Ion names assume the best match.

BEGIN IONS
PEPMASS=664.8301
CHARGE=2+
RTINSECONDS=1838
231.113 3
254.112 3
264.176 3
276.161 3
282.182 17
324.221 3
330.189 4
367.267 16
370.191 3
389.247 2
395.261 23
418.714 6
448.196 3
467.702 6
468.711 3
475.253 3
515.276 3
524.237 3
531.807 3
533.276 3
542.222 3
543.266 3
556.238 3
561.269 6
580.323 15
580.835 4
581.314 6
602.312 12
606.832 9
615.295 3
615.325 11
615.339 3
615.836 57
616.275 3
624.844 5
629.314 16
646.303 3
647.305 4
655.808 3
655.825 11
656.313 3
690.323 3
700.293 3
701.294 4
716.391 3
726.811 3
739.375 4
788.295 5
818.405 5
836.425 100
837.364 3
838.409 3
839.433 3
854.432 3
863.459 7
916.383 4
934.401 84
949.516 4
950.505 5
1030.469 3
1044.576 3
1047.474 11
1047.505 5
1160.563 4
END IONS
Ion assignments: y2 = 276.161, y4 = 556.238, y6 = 700.293, y7 = 837.364, y8 = 934.401, y8++ = 467.702, y9 = 1047.474, y9++ = 524.237, y10 = 1160.563, y11++ = 629.314, b3 = 282.182, b4 = 395.261, y5-H3PO4 = 515.276, y6-H3PO4 = 602.312, y7-H3PO4 = 739.375, y7-H3PO4++ = 370.191, y8-H3PO4 = 836.425, y8-H2O = 916.383, y8-H3PO4++ = 418.714, y9-H3PO4 = 949.516, y9-NH3 = 1030.469, y9-H3PO4++ = 475.253, y10-H3PO4++ = 531.807, y11-H3PO4++ = 580.323, a4 = 367.267, parent-H3PO4++ = 615.836, parent-H2O++ = 655.825, parent-NH3++ = 656.313
Assignment: APIIPHSGS(ph)IEK (confidence 85%); alternatively APIIPHS(ph)GSIEK (confidence 15%)
PTMs: phosphorylation on S9
Formula: C56H94N15O20P
Calculated mass: 1327.6537 Da
Precursor mass error: -6.1 ppm
Share of listed intensity explained: 75%
Bonds covered: 8 of 11

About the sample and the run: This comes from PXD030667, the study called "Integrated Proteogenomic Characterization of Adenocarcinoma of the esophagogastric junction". Sample from Homo sapiens. The protease used was trypsin. Acquisition was done on autoflex.